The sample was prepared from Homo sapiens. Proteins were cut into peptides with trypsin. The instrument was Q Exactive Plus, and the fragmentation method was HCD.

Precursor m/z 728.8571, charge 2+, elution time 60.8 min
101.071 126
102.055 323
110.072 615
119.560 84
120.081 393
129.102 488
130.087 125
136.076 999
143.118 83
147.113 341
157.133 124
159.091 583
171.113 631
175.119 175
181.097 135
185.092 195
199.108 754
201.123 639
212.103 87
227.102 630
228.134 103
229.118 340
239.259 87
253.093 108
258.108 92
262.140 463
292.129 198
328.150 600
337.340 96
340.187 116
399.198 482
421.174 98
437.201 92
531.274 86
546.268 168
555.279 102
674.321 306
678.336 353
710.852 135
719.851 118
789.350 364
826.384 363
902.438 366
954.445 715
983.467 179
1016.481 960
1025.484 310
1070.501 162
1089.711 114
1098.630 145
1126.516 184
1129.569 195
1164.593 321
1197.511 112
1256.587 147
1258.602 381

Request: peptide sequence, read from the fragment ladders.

The precursor m/z of 728.8571 at charge 2+ translates to a neutral mass of 1455.700 Da.

Stepping through the y ions from the C-terminus, beginning from water plus a proton (19.018):
y1 147.113: +128.095 = K
y2 262.140: +115.027 = D
y3 399.198: +137.058 = H
y4 546.268: +147.070 = F
y5 674.321: +128.053 = Q
y6 789.350: +115.029 = D
y7 902.438: +113.088 = L/I
y8 1016.481: +114.043 = N
y9 1129.569: +113.088 = L/I
y10 1258.602: +129.033 = E
MH+ exceeds the last y ion by 198.10, corresponding to perhaps P + T (order unknown)

b fragments, read from the N-terminus, starting with one proton (1.007):
b2 199.108: +198.101 = perhaps P + T (order unknown)
b3 328.150: +129.042 = E
b5 555.279: +227.129 = perhaps A + R, or L/I + N, or Q + V (order unknown)

These singly charged ions give only part of the sequence: {198.101}ELNLDQFHDK. I and L are not distinguished.

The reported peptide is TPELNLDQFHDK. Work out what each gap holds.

- TP: calculated 198.100, observed 198.101
Its calculated mass is 1455.699 Da, and the precursor gives 1455.700.

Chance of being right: 0.99
Peak assignments: 101.071 immonium Q, 102.055 immonium E, 110.072 immonium H, 120.081 immonium F, 129.102 y1-H2O, 130.087 y1-NH3, 147.113 y1, 171.113 a2, 181.097 b2-H2O, 199.108 b2, 201.123 int. LD-CO, 227.102 int. PE, 228.134 int. LN, 229.118 int. LD, 253.093 int. HD, 262.140 y2, 328.150 b3, 340.187 int. PEL, 399.198 y3, 546.268 y4, 555.279 b5, 674.321 y5, 678.336 y11^2, 719.851 precursor-H2O^2, 789.350 y6, 902.438 y7, 1016.481 y8, 1129.569 y9, 1258.602 y10